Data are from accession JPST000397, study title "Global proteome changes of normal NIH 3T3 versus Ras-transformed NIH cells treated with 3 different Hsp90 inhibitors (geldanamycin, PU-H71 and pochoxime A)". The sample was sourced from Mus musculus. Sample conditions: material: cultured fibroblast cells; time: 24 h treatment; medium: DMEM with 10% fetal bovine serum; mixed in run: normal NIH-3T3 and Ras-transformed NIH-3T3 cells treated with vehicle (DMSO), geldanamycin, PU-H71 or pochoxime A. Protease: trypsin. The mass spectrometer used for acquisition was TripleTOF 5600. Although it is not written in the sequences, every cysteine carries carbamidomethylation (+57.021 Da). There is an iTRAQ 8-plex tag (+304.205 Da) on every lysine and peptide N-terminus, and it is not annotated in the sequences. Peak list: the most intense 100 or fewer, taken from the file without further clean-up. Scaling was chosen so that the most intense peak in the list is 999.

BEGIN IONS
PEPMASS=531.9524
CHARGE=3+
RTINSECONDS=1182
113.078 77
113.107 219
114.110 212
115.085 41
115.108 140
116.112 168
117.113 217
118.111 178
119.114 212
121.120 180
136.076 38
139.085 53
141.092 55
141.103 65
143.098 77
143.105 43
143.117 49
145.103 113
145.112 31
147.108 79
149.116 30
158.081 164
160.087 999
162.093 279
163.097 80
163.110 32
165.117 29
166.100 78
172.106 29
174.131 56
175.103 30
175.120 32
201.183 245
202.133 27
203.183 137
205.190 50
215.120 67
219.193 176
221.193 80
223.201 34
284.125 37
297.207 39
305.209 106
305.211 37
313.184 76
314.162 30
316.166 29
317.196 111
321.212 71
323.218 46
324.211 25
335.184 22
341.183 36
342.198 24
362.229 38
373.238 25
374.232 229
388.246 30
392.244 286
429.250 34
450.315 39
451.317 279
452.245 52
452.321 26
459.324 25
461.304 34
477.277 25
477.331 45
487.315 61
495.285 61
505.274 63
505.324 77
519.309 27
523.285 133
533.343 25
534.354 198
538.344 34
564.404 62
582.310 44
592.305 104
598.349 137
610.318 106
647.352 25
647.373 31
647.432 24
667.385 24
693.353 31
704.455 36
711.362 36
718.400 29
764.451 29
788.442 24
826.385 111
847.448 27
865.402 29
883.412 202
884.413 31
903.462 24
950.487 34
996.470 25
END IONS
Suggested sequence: SMSTDGLM[+15.9949]K (confidence 99%)
Mods: oxidation on M8
Chemical formula: C52[13C]14H116N16[15N]2O22S2
Monoisotopic mass: 1592.8363 Da
Matched intensity: 40%
Bond coverage: 8 of 8
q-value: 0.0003
Source protein: Citrate synthase, mitochondrial (Cs, Q9CZU6)
Location: 451-459
Taxon: Mus musculus
Residues the ladder does not order: none
Peak annotations:
ion	m/z
reporter	113.107
reporter	114.110
reporter	115.108
reporter	116.112
reporter	117.113
reporter	118.111
reporter	119.114
reporter	121.120
whole tag	305.211
b1	392.244
y1	451.317
y1 isotope	452.321
a2	495.285
b2-H2O	505.274
b2	523.285
y2-CH4SO	534.354
b3-H2O	592.305
y2	598.349
b3	610.318
b4-H2O	693.353
y4-CH4SO	704.455
b4	711.362
b5	826.385
b6-H2O	865.402
b6	883.412
b6 isotope	884.413